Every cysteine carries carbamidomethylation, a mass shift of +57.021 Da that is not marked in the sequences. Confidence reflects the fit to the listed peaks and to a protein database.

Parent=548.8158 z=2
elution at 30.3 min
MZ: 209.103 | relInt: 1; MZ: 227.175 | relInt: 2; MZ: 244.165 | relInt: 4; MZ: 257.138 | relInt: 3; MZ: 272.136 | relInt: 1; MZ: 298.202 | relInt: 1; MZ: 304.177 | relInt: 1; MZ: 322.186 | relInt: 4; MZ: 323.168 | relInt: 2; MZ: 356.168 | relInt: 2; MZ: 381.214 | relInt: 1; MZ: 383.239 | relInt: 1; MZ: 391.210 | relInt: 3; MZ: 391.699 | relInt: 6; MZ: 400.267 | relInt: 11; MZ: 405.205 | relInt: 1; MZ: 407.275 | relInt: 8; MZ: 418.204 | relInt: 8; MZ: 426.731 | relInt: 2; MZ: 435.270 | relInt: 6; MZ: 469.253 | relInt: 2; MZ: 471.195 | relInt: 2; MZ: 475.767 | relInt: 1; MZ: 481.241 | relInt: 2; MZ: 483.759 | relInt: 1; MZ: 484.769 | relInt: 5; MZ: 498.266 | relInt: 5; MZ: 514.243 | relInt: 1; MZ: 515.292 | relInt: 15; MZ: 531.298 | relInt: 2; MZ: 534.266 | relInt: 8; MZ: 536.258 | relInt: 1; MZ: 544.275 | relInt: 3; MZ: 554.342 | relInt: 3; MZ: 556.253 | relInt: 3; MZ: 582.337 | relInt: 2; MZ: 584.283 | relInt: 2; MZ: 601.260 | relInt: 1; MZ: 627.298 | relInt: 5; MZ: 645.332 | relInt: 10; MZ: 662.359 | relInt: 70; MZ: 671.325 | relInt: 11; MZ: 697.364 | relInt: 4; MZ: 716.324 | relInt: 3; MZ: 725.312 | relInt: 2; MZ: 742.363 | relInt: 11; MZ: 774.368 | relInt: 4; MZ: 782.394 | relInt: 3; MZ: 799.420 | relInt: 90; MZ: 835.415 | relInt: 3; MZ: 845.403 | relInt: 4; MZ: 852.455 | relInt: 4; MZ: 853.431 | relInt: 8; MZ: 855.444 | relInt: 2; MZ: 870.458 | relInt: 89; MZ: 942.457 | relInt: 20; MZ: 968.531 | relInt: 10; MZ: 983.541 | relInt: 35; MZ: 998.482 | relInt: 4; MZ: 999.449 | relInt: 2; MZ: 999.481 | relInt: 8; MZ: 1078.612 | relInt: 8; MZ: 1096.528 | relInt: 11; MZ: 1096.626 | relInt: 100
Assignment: LLAHFDRPK (99%)
Modifications: none
Chemical formula: C51H81N15O12
Precursor error: -1.7 ppm
Intensity explained: 76%
Cleavages seen: 8 of 8
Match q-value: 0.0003
Protein's organism: Caulobacter vibrioides
Neutral mass: 1095.617 Da
Peptide ends: one end was not made by the enzyme
Order not shown by the fragments: none
Peak identities:
  209.103 int. AH
  227.175 b2
  244.165 y2
  272.136 int. DR
  322.186 int. LAH
  323.168 y5-NH3^2+
  383.239 y3-NH3
  391.210 y6-H2O^2+
  391.699 y6-NH3^2+
  400.267 y3
  407.275 a4
  426.731 y7-H2O^2+
  435.270 b4
  469.253 int. LAHF
  471.195 int. AHFD
  475.767 b8^2+
  483.759 y8-NH3^2+
  498.266 y4-NH3
  515.292 y4
  554.342 a5
  582.337 b5
  645.332 y5-NH3
  662.359 y5
  697.364 b6
  782.394 y6-NH3
  799.420 y6
  852.455 y7-H2O
  853.431 y7-NH3
  870.458 y7
  983.541 y8
  1096.626 p

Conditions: organism=Caulobacter vibrioides NA1000. Sample details: strain: NA1000; material: whole cells. Digested with trypsin. Measurements were performed with timsTOF Pro as the instrument.